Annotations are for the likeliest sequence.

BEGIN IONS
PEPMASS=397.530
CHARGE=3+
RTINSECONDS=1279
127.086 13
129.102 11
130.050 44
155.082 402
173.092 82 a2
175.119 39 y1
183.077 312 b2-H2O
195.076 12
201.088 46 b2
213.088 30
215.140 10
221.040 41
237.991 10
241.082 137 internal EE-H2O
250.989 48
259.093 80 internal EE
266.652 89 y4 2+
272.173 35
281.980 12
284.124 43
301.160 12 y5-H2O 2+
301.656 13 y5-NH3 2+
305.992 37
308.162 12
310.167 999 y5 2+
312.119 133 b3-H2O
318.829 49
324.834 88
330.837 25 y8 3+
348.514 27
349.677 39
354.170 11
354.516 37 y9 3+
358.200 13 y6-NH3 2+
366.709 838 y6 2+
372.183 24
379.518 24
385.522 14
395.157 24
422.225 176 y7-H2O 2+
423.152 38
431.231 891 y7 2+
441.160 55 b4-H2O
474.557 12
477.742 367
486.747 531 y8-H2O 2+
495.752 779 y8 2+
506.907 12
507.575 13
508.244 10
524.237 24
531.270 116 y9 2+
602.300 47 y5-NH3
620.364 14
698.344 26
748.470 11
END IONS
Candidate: EAEEISSNRR
Assignment confidence: confident, 99%
Modified residues: none | Chemical formula: C46H79N17O20 | Calculated mass: 1189.5687 Da | Matched intensity: 77% | Bond coverage: 7 of 9 | Taxon: Homo sapiens | Precursor neutral mass: 1189.568 Da

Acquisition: The origin of the sample is Homo sapiens. The peptides result from digestion with trypsin. Ions fragmented via HCD.